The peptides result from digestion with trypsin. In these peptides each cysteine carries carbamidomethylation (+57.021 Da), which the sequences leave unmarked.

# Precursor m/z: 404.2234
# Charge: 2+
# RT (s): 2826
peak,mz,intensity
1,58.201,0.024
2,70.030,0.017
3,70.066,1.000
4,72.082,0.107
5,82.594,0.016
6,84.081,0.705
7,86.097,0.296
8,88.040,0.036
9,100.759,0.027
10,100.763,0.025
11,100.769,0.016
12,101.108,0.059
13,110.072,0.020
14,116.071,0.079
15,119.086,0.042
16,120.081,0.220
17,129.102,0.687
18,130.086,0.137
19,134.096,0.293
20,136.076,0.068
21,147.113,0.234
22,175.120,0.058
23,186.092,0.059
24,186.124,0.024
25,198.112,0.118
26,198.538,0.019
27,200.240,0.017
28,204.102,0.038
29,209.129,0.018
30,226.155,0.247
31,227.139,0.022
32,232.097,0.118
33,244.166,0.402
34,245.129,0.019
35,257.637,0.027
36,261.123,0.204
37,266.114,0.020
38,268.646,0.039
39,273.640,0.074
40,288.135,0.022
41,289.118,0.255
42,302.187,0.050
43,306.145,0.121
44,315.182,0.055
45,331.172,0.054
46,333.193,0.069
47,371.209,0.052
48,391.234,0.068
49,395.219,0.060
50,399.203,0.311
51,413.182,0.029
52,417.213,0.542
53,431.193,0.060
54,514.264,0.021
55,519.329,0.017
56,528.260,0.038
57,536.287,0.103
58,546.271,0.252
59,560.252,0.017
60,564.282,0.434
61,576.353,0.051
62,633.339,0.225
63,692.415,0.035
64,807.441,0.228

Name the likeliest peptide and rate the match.
SGSKGFPK
Posterior probability: 0.95
Other possibilities: -

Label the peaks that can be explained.
Imm-P 70.07
Imm-K-NH3 84.08
y1-H2O 129.10
b5 417.21
b6 564.28
y2 244.17
b5-H2O 399.20
b6-H2O 546.27
y2-H2O 226.16
y1 147.11
prec 807.44
Imm-F 120.08
y1-NH3 130.09
b3 232.10
a6 536.29
b6-H2O++ 273.64
internal-KGF 333.19
y3 391.23
prec-H2O++ 395.22
Imm-K 101.11
b7++ 331.17
y5 576.35
a3 204.10
internal-KG 186.12
y2-NH3 227.14
internal-FP 245.13

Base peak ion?
Peak at m/z 70.066, assigned Imm-P: the immonium ion of proline.

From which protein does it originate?
Cell polarity protein (A0A3Q0KJY9), residues 596 to 603; number of other genes with the same peptide: 2.

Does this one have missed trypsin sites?
The peptide has 1, after K4.